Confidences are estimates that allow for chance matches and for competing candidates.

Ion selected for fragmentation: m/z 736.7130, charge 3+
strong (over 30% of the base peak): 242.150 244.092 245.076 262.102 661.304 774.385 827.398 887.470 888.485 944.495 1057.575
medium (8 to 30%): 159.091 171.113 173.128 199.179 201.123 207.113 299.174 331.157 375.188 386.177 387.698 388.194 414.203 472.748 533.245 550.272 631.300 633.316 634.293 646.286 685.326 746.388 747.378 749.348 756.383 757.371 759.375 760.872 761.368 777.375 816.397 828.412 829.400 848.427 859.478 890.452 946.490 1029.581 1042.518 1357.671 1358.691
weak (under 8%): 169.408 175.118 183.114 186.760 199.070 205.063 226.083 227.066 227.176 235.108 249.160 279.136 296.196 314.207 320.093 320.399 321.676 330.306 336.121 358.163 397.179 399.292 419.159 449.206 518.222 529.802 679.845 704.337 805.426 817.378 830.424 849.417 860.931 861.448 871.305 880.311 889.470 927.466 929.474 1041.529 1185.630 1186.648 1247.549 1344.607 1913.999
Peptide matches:
* RNDFQLIGIQDGYLSLLQD (0.99)
Chemical formula: C98H154N26O32; Backbone bonds with an ion: 13 of 18; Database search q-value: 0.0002; Protein: Eukaryotic translation initiation factor 5A (Eif5a, A0A8C2MWQ9); Taxon: Cricetulus griseus; Precursor neutral mass: 2207.117 Da; Cleavage: one end was not made by the enzyme; Residues the ladder does not order: R1-D3, D11-G12, L14-S15, Q18-D19
Peak labels: 171.113 int. IG, 173.128 int. LS-CO, 183.114 int. LS-H2O, 199.179 int. LI-CO, 201.123 int. LS, 227.176 int. LI, 242.150 int. QL, 244.092 y_2-H2O, 245.076 y_2-NH3, 262.102 y_2, 296.196 int. LSL-H2O, 314.207 int. LSL, 331.157 b_5++, 336.121 int. DGY, 358.163 y_3-NH3, 375.188 y_3, 386.177 b_3, 387.698 b_6++, 472.748 b_8++, 533.245 b_4, 661.304 b_5, 746.388 a_6, 756.383 b_6-H2O, 757.371 b_6-NH3, 760.872 b_13++, 761.368 b_13++ isotope, 774.385 b_6, 859.478 a_7, 860.931 b_15++, 887.470 b_7, 890.452 y_8-H2O, 927.466 b_8-NH3, 944.495 b_8, 1029.581 a_9, 1057.575 b_9, 1185.630 b_10, 1357.671 b_12

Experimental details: The sample was obtained from Cricetulus griseus. Recorded for this sample: strain: CHO-K1 (monoclonal antibody producing); material: cells; medium: SFM-II; treatment: 37 °C (no shift). Proteolysis: trypsin. MS2 spectra: HCD, acquired on Orbitrap Eclipse.